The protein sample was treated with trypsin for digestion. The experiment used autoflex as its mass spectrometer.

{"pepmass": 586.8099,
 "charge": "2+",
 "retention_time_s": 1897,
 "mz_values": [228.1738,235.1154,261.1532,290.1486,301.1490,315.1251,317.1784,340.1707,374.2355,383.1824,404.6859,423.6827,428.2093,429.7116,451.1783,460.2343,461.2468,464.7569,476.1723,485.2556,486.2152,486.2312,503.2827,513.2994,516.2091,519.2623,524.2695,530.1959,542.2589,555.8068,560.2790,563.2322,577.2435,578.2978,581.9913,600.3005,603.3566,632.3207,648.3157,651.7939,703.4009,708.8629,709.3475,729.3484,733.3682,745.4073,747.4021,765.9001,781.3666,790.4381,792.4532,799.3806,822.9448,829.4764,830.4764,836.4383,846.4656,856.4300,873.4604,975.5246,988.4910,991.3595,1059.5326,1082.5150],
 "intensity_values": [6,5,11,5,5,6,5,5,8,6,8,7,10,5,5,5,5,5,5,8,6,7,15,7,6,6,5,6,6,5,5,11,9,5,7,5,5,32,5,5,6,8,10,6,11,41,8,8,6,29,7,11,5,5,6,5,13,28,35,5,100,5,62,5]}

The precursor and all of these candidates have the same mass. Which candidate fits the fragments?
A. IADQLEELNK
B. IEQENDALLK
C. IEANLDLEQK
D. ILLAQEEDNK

Select A (IADQLEELNK).

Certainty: confident
Identified fragments:
* 261.1532 = y2
* 374.2355 = y3
* 428.2093 = b4
* 485.2556 = internal LEEL
* 486.2152 = internal DQLE
* 486.2312 = y8-NH3²⁺
* 503.2827 = y4
* 524.2695 = b5-NH3
* 578.2978 = parent-NH3²⁺
* 632.3207 = y5
* 745.4073 = y6
* 781.3666 = b7-H2O
* 799.3806 = b7
* 856.4300 = y7-NH3
* 873.4604 = y7
* 988.4910 = y8
* 1059.5326 = y9